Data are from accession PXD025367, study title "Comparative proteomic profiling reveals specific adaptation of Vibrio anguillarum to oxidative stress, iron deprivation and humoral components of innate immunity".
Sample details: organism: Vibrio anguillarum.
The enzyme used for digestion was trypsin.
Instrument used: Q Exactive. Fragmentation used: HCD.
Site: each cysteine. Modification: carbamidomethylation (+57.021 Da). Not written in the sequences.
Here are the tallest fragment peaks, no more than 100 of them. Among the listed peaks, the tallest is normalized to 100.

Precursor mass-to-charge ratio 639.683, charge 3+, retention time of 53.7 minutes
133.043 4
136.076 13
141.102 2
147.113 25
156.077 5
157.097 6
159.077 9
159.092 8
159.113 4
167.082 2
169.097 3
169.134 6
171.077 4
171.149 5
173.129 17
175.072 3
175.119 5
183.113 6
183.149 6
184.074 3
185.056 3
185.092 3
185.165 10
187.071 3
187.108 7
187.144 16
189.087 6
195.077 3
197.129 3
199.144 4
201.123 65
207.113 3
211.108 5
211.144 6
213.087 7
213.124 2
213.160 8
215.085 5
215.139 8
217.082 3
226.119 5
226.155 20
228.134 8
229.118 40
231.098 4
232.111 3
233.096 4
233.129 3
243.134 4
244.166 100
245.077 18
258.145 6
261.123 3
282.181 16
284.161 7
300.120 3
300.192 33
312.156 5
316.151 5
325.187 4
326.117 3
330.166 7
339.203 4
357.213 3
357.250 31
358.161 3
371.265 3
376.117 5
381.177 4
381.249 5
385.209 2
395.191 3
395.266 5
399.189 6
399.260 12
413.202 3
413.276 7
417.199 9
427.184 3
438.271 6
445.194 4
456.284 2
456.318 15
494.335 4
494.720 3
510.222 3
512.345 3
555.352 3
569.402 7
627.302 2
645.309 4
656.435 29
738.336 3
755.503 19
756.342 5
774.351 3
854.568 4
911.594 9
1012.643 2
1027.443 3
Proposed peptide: VQ[+0.9840]TSIDEMTGVVSIVLPK (prob. 95%)
Chemical formula: C84H145N19O29S
Theoretical neutral mass: 1916.0176 Da
Neutral mass: 1916.027 Da
Fragment matches: y_1 at 147.113, internal-GV at 157.097, internal-TG at 159.077, internal-VS-CO at 159.113, internal-VS-H2O at 169.097, internal-TS-H2O at 171.077, internal-VV-CO at 171.149, internal-LP-CO at 183.149, internal-IV-CO at 185.165, internal-VS at 187.108, internal-TS at 189.087, internal-VV at 199.144, a_2 at 201.123, b_2-H2O at 211.108, internal-LP at 211.144, internal-Q[+0.9840]T-H2O at 213.087, internal-IV at 213.160, internal-MT-H2O at 215.085, internal-DE-CO at 217.082, y_2-H2O at 226.155, b_2 at 229.118, internal-Q[+0.9840]T at 231.098, internal-MT at 233.096, y_2 at 244.166, internal-DE at 245.077, internal-TGV at 258.145, internal-VSI-H2O at 282.181, internal-VSI at 300.192, b_3-H2O at 312.156, internal-SID at 316.151, b_3 at 330.166, internal-TGVV at 357.213, y_3 at 357.250, internal-IDE at 358.161, internal-DEM at 376.117, b_4-H2O at 399.189, internal-VVSI at 399.260, internal-SIVL at 413.276, b_4 at 417.199, internal-SIDE at 445.194, y_4 at 456.318, y_5 at 569.402, b_6-H2O at 627.302, b_6 at 645.309, y_6 at 656.435, y_7 at 755.503, b_7-H2O at 756.342, b_7 at 774.351, y_8 at 854.568, y_9 at 911.594, y_10 at 1012.643